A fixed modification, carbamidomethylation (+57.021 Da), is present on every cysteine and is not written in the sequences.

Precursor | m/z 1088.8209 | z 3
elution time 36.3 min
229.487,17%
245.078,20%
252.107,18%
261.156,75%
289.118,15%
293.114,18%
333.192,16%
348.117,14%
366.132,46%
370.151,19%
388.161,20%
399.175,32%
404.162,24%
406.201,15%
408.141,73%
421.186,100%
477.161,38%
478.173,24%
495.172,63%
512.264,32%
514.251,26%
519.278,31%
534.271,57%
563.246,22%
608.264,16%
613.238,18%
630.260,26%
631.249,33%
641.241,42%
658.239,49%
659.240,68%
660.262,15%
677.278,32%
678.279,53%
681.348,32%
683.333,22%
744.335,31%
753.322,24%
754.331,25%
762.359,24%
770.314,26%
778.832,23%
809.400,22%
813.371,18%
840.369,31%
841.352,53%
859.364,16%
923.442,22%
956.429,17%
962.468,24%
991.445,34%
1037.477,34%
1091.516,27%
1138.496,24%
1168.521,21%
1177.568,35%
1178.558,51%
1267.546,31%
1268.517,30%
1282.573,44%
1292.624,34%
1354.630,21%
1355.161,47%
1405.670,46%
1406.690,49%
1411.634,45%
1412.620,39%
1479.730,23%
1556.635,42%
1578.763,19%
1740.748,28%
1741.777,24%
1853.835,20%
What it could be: {"GHGFISYDNFESSDLAIENMNNQFICNK": "99%"}
Mods: only the fixed ones | Chemical formula: C141H206N38O48S2 | Precursor error: +3.7 ppm | Bond coverage: 19 of 27 | Order taken from the database: G1-G3, S6-Y7, D8-N9, S12-D14, L15-A16, N27-K28
Fragment matches: 252.107 b3, 261.156 y2, 348.117 int. SYD-18, 366.132 int. SYD, 399.175 b4, 404.162 y3-17, 421.186 y3, 512.264 b5, 534.271 y4, 681.348 y5, 744.335 b7-18, 754.331 y12-17^2, 762.359 b7, 770.314 b14-17^2, 778.832 b14^2, 809.400 y6, 859.364 b8-18, 923.442 y7, 991.445 b9, 1037.477 y8, 1138.496 b10, 1168.521 y9, 1267.546 b11, 1282.573 y10, 1411.634 y11, 1556.635 b14, 1740.748 b16, 1853.835 b17

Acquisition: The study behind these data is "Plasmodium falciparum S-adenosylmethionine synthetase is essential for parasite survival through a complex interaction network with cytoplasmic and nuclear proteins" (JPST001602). Sample conditions: organism: Plasmodium falciparum; strain: NF54; extract: streptavidin pull-down of biotinylated proteins; method: nanoLC-MS/MS Orbitrap Exploris 480 DDA positive mode. The protease used was trypsin. Fragmentation by HCD.